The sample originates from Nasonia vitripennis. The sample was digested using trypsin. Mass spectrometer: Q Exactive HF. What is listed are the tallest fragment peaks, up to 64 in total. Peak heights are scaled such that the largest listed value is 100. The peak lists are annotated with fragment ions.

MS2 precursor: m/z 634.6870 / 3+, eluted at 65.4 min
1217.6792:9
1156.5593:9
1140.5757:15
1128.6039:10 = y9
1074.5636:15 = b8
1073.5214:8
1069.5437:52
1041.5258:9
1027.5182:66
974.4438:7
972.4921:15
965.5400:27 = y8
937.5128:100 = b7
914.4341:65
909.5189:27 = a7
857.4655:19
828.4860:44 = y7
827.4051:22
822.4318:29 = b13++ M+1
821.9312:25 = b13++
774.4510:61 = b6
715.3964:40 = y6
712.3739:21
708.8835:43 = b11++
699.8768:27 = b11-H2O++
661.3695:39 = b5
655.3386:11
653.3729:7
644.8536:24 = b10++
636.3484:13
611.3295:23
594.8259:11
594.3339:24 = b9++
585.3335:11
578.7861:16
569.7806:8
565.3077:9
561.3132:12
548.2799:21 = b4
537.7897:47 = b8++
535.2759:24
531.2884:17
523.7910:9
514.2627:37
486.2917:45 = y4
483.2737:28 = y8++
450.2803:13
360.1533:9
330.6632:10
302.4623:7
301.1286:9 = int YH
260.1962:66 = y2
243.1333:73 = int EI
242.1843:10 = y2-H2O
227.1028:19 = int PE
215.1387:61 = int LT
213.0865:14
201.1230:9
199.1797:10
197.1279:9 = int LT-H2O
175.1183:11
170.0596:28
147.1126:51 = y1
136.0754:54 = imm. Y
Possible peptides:
1) RVYEILYHLTQPEIK (confidence 99%)
Molecular formula: C89H140N22O24 | Mass error: -1.0 ppm | Share of listed intensity explained: 62% | Bond coverage: 10 of 14 | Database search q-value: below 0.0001 | Source protein: Uncharacterized protein (100118565, A0A7M6UW47) | Precursor neutral mass: 1901.039 Da | Order not shown by the fragments: R1-E4, P12-E13